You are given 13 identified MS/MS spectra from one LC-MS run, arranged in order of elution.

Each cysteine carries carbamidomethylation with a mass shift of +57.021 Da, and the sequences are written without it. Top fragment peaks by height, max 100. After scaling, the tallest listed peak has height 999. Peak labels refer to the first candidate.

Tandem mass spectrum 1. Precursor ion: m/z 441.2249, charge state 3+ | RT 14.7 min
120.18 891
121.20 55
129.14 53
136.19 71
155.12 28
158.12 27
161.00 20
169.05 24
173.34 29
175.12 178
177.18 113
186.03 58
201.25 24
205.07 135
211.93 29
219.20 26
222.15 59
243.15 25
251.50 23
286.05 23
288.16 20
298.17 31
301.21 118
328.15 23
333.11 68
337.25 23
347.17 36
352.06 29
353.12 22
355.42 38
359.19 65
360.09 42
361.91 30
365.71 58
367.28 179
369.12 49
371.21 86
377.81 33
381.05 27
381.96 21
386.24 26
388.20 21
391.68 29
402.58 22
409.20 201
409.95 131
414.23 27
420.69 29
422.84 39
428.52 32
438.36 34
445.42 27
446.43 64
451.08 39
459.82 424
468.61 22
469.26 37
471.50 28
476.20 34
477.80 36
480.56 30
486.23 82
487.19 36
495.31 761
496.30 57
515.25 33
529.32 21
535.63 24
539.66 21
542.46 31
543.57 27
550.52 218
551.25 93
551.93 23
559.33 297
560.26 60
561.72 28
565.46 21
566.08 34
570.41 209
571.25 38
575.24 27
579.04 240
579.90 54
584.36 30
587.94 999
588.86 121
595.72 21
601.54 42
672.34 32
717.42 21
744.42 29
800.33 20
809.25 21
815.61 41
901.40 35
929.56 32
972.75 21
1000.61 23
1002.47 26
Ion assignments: y1 at 175.12; y3 at 388.20; y8++ at 459.82; y9++ at 495.31; y10++ at 559.33; y11++ at 587.94; b2 at 205.07; b3 at 333.11; y3-NH3 at 371.21; y9-H2O++ at 486.23; y10-H2O++ at 550.52; y10-H2O+++ at 367.28; y11-H2O++ at 579.04; a2 at 177.18; y7++ or b8-H2O++ at 409.20; immonium F at 120.18
Shortlist:
* FGQATSENVGRR 99%

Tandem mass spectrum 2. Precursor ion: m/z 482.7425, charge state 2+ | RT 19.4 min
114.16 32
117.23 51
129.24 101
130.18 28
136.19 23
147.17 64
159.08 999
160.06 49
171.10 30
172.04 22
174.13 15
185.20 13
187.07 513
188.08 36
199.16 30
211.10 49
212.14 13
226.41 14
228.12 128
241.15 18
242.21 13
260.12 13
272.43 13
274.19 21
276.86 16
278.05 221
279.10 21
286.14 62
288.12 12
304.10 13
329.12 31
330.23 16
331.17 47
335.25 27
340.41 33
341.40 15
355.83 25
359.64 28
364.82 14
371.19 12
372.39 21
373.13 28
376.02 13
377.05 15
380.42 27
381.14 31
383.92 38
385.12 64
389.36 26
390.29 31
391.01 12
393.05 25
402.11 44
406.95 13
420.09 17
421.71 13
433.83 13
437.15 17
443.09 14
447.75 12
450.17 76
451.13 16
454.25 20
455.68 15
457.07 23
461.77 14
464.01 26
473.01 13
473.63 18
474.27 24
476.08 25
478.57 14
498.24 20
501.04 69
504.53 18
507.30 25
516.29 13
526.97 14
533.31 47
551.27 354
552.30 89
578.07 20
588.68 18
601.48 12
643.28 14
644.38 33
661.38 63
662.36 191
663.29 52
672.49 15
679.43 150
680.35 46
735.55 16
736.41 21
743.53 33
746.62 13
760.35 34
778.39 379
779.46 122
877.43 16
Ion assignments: y1 at 147.17; y2 at 278.05; y4 at 450.17; y5 at 551.27; y6 at 679.43; y7 at 778.39; b2 at 187.07; b3 at 286.14; y1-H2O at 129.24; y5-H2O at 533.31; y6-H2O at 661.38; y6-NH3 at 662.36; y7-H2O at 760.35; a2 at 159.08; y4 isotope at 451.13; y5 isotope at 552.30; y6-NH3 isotope at 663.29; y6 isotope at 680.35; y7 isotope at 779.46
Shortlist:
* SVVQTGDMK 99%

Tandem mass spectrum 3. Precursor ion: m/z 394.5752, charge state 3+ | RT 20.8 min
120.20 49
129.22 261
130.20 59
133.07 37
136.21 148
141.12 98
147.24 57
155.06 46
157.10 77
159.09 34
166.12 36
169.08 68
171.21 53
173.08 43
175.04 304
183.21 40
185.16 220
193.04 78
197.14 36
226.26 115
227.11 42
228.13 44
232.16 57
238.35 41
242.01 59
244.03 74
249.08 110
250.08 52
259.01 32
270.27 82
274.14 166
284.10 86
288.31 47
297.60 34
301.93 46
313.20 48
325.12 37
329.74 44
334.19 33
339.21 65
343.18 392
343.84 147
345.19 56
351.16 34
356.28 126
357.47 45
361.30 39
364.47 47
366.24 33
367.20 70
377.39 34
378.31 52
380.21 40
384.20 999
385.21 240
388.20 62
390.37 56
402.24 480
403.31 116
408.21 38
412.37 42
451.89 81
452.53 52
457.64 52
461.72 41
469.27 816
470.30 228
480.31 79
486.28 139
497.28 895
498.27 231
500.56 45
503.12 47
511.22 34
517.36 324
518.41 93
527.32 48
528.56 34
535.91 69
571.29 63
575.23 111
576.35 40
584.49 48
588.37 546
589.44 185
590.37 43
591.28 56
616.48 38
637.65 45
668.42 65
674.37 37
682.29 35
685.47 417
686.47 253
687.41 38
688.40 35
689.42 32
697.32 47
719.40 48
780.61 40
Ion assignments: y1 at 175.04; y2 at 274.14; y3 at 402.24; y4 at 517.36; y5 at 588.37; y6 at 685.47; y6++ at 343.18; b2 at 270.27; b3 at 384.20; b4 at 497.28; b4++ at 249.08; b3-H2O at 366.24; a3 at 356.28; a4 at 469.27; y3 isotope at 403.31; b4 isotope at 498.27; y4 isotope at 518.41; y5 isotope at 589.44
Shortlist:
* RLNLPADKVR 99%

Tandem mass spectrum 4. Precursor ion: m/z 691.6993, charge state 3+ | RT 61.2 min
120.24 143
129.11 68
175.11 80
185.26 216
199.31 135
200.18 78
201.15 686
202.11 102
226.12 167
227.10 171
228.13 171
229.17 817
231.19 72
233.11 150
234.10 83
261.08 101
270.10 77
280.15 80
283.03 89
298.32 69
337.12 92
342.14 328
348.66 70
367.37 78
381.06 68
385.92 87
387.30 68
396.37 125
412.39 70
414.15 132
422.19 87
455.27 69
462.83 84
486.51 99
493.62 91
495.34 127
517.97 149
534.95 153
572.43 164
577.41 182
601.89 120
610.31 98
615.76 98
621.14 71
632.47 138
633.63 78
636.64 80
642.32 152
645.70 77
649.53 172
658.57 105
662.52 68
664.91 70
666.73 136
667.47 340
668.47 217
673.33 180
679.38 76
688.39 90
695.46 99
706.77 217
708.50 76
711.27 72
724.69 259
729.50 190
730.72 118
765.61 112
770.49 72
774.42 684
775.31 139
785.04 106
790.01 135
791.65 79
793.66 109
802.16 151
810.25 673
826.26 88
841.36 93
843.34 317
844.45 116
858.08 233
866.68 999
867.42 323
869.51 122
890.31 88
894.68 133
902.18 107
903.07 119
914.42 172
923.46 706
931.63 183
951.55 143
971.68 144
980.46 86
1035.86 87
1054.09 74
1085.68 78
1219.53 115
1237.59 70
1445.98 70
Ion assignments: y5 at 632.47; y6 at 729.50; y7 at 843.34; y7++ at 422.19; y8 at 971.68; y13++ at 774.42; y14++ at 810.25; y15++ at 866.68; y16++ at 923.46; b2 at 229.17; b3 at 342.14; b4 at 455.27; b14++ at 790.01; y1-H2O at 129.11; a2 at 201.15; y8++ or b9-H2O++ at 486.51; y4 or b9++ at 495.34; b11++ or y16+++ at 615.76; y11++ or b12++ at 673.33; immonium F at 120.24; y7 isotope at 844.45
Shortlist:
* DLLLASDFNIKNPHYGQK 99%

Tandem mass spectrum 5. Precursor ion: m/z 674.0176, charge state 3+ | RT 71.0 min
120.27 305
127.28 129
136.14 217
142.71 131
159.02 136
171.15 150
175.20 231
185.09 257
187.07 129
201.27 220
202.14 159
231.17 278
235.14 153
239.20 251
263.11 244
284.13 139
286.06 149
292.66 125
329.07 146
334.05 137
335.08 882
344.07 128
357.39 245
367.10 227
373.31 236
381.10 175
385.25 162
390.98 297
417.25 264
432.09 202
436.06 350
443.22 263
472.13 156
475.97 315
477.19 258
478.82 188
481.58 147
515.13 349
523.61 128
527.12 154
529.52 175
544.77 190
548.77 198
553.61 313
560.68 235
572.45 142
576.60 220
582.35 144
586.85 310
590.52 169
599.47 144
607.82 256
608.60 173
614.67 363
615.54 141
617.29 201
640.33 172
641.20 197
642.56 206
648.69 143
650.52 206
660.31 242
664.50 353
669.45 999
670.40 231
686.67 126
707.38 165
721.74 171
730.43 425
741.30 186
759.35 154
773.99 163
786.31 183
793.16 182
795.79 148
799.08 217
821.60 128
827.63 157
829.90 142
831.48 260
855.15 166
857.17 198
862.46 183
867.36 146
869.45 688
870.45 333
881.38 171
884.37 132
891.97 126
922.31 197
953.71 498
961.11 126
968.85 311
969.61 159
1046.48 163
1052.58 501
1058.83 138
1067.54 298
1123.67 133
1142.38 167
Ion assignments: y1 at 175.20; y3 at 443.22; y4 at 572.45; y5 at 669.45; y7 at 869.45; y9 at 1067.54; y14++ at 827.63; y17++ at 961.11; b9 at 953.71; b10 at 1052.58; b10++ at 527.12; b11++ at 576.60; b16++ at 855.15; y5 isotope at 670.40; y7 isotope at 870.45
Shortlist:
* VPGILVDCVVVAEPEMHR 99%

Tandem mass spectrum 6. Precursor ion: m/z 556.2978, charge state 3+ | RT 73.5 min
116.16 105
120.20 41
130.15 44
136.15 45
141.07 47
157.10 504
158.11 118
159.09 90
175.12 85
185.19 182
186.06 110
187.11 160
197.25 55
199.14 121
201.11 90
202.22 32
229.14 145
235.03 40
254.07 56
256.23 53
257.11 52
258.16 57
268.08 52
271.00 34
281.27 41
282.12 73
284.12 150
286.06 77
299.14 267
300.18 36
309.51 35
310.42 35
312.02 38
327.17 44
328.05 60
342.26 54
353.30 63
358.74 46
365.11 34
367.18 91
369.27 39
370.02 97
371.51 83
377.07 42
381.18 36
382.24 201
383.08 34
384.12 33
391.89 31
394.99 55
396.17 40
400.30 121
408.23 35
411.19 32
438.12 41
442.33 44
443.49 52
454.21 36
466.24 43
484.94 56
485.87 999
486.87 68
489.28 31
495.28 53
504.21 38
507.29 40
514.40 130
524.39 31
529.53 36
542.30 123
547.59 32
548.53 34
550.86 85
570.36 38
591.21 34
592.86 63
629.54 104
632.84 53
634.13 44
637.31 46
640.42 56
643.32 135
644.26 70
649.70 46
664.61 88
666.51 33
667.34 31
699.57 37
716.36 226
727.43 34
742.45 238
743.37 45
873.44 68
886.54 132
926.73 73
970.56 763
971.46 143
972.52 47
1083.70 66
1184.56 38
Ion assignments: y1 at 175.12; y4 at 514.40; y5 at 643.32; y6 at 742.45; y7 at 873.44; y8 at 970.56; y8++ at 485.87; y9 at 1083.70; y9++ at 542.30; y10 at 1184.56; y10++ at 592.86; b2 at 185.19; b3 at 299.14; a2 or y1-H2O at 157.10; y5 isotope at 644.26; y6 isotope at 743.37; y8 isotope at 971.46
Shortlist:
* ALNALTLPMVEAMHR 99%

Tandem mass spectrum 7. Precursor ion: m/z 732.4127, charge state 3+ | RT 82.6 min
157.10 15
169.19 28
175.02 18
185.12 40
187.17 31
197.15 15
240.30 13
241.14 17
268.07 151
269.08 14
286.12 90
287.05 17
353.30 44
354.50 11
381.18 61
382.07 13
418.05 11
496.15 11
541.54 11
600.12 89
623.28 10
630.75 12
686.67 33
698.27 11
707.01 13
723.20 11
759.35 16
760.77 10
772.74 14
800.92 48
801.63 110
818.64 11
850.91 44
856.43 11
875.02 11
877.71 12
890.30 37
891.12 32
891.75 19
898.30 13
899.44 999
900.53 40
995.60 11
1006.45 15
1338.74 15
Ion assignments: y12++ at 686.67; y15++ at 800.92; y16++ at 850.91; y17++ at 899.44; y17+++ at 600.12; b2 at 185.12; b3 at 286.12; b3-H2O at 268.07; b4-H2O at 381.18; b4-H2O isotope at 382.07
Shortlist:
* LATIPVGTAPFALALSPDERR 90%

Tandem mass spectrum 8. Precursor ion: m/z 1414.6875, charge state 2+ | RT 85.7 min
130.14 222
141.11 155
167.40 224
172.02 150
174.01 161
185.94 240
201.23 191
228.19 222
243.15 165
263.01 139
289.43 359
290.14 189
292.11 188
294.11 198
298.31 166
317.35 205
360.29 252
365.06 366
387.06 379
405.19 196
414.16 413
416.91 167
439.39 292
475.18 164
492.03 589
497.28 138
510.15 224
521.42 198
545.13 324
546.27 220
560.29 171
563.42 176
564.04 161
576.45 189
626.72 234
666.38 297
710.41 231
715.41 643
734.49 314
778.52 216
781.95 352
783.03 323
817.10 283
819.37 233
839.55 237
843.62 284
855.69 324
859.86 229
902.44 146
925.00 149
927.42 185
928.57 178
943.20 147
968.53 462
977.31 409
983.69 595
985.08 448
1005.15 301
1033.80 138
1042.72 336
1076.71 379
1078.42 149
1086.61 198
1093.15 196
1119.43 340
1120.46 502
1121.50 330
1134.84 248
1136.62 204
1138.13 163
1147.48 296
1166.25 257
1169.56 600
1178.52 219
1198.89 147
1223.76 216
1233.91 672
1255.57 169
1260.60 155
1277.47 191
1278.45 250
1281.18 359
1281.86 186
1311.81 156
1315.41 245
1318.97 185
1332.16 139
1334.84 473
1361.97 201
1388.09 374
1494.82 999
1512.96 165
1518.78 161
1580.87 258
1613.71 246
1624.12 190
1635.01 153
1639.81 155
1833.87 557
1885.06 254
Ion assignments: y2 at 289.43; y6 at 715.41; y12 at 1277.47; y13 at 1334.84; y15 at 1518.78; y21++ at 1119.43; y22++ at 1169.56; b2 at 263.01; b4 at 492.03; b13 at 1494.82; y12-NH3 at 1260.60; b3-NH3 at 360.29; b4-NH3 at 475.18; b8-H2O at 927.42; a5 at 563.42; y11 or b10-NH3 at 1178.52
Shortlist:
* YVNDVPWAHLDIAGVGMSSTPSEINR 90%

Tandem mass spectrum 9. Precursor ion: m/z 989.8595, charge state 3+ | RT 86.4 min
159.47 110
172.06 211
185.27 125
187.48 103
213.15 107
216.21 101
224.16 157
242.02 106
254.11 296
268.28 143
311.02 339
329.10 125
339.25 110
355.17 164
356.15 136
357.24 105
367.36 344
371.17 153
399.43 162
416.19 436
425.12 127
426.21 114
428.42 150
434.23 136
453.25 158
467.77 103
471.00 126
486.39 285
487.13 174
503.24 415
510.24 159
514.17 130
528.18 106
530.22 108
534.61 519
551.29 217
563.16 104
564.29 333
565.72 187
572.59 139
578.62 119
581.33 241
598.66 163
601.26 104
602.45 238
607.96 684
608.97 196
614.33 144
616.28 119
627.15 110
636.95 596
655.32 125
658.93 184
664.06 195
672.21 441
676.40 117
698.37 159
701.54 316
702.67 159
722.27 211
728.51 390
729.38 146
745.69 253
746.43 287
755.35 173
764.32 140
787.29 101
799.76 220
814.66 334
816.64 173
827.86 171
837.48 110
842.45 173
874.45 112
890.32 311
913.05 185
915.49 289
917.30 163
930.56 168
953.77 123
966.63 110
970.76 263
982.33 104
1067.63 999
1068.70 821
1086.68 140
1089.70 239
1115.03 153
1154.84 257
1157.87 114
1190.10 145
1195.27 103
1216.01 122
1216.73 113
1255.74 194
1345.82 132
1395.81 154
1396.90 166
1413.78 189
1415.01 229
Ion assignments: y4 at 416.19; y5 at 503.24; y6 at 602.45; y7 at 701.54; y8 at 814.66; y10 at 970.76; y11 at 1067.63; y11++ at 534.61; y12 at 1154.84; y13 at 1255.74; y15 at 1413.78; y16++ at 764.32; y20++ at 913.05; b3 at 172.06; b10 at 816.64; b11 at 915.49; b14++ at 607.96; b16++ at 672.21; b9-NH3 at 728.51; y7 isotope at 702.67; b9-NH3 isotope at 729.38; y11 isotope at 1068.70
Shortlist:
* GGGALNGAFAVNNAGAVIGTTSPGVIVVSGPSR 99%

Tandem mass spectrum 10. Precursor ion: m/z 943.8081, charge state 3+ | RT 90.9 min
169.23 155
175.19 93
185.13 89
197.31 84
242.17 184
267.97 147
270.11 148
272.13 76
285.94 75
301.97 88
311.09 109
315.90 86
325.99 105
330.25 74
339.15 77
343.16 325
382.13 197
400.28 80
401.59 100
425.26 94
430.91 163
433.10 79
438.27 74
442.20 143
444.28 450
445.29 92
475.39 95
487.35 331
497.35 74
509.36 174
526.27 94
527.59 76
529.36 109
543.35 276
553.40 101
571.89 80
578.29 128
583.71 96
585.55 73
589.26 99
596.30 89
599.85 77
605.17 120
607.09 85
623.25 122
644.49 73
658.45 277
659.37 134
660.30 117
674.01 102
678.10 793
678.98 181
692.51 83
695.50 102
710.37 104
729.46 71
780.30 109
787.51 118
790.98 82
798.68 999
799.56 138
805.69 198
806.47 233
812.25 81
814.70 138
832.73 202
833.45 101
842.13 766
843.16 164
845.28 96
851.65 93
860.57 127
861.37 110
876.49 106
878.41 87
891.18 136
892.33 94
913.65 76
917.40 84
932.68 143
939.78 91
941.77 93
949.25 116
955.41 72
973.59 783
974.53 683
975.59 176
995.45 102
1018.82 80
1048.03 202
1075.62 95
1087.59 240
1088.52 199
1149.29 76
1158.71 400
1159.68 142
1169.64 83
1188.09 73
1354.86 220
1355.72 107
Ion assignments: y1 at 175.19; y3 at 343.16; y4 at 444.28; y5 at 543.35; y5++ at 272.13; y6 at 658.45; y8 at 876.49; y9 at 973.59; y9++ at 487.35; y10 at 1087.59; y11 at 1158.71; y13 at 1354.86; y16++ at 798.68; y17++ at 842.13; b6 at 607.09; b9 at 878.41; y9-H2O at 955.41; b5-H2O at 442.20; b6-H2O at 589.26; b16-H2O++ at 729.46; y13++ or b7 at 678.10; y4 isotope at 445.29; y6 isotope at 659.37; y10 isotope at 1088.52; y11 isotope at 1159.68; y13 isotope at 1355.72
Shortlist:
* TDDGAFATVAVVSPGSPVANPAFDVTPAR 99%

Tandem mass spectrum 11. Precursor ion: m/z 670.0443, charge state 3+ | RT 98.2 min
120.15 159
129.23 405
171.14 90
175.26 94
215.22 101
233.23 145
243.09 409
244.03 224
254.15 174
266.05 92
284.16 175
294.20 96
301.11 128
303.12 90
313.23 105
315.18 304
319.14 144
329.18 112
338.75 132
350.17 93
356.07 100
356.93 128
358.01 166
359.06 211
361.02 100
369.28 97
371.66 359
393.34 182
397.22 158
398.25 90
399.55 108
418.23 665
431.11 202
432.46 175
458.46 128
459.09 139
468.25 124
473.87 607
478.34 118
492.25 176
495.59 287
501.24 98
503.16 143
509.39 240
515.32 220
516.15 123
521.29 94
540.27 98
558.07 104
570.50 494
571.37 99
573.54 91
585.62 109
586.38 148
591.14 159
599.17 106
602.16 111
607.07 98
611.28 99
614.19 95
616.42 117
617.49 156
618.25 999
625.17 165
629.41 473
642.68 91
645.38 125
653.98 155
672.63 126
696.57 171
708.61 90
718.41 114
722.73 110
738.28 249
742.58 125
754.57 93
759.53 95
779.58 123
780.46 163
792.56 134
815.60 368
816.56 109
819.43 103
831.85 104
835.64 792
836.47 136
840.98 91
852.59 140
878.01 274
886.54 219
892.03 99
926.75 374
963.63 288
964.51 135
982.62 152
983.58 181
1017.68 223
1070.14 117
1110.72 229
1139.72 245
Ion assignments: y1 at 175.26; y4 at 458.46; y5 at 515.32; y7 at 629.41; y7++ at 315.18; y8 at 742.58; y11 at 983.58; y11++ at 492.25; y13++ at 585.62; y14++ at 642.68; y18++ at 819.43
Shortlist:
* IAADAVIANADVAALGGGLLGR 90%

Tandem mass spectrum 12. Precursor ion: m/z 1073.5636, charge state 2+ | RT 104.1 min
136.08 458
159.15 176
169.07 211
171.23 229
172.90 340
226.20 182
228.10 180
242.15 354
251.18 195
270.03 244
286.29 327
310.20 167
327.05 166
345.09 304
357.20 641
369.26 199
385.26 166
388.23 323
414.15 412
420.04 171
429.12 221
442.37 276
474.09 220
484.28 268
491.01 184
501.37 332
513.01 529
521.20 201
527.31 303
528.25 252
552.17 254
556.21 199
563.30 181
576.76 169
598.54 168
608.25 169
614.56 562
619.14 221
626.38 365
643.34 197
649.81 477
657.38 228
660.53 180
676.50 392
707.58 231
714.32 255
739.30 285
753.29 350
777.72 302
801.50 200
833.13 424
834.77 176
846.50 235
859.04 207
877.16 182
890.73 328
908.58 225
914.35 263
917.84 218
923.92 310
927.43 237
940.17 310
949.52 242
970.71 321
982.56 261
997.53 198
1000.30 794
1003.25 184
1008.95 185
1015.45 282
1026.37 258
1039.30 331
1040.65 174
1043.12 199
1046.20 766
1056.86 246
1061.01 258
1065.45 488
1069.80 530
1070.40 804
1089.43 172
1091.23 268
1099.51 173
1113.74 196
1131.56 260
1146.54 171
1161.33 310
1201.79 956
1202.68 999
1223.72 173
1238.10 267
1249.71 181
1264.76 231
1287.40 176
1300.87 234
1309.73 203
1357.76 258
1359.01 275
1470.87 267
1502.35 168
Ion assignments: y5 at 501.37; y6 at 614.56; y11 at 1201.79; y12 at 1300.87; y13 at 1357.76; b3 at 242.15; b4 at 357.20; b6 at 527.31; b7 at 626.38; b9 at 846.50; y5-NH3 at 484.28; b10-H2O at 927.43; a5 at 442.37; a7 at 598.54; precursor-NH3++ at 1065.45; immonium Y at 136.08
Shortlist:
* AGIDLGVYGVPETFIIGPDGR 90%

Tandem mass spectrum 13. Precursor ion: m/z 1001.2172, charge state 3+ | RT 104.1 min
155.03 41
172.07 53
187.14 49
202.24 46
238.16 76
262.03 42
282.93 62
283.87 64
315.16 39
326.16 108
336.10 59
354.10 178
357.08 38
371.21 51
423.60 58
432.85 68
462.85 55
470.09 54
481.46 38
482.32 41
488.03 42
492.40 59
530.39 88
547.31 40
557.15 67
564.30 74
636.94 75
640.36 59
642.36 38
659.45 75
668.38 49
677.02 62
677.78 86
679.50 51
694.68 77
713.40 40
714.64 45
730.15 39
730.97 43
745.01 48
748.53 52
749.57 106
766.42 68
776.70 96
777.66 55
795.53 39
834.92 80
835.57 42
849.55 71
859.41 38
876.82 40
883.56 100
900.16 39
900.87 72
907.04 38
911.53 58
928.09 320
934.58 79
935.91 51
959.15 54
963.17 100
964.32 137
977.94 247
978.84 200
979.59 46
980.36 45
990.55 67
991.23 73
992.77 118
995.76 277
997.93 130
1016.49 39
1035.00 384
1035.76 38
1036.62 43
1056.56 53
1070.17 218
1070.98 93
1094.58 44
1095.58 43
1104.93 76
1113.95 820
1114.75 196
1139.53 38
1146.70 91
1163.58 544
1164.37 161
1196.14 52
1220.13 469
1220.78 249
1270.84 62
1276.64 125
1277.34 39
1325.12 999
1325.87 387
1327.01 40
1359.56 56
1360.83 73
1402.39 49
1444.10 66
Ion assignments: y5 at 530.39; y13++ at 749.57; y15++ at 834.92; y18++ at 977.94; y19++ at 1035.00; y20++ at 1070.17; y21++ at 1113.95; y22++ at 1163.58; y23++ at 1220.13; y24++ at 1276.64; y25++ at 1325.12; y25+++ at 883.56; b5 at 354.10; b7 at 564.30; b11 at 934.58; b5-H2O at 336.10; a5 at 326.16
Shortlist:
* GAGPAPILVSALTGEGLPELTERIEGQVAR 90%

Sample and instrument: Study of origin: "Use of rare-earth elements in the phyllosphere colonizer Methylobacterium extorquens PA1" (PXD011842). Species sampled: Methylorubrum extorquens PA1. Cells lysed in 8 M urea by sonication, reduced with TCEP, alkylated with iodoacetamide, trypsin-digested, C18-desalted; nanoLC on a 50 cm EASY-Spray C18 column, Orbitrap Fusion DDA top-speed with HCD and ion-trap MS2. Sample details: strain: PA1; material: bacterial cells. For digestion, trypsin was used. Peptides were fragmented with HCD and the spectra were recorded on Orbitrap Fusion. Low-resolution MS/MS; allow 0.5 m/z on fragment masses.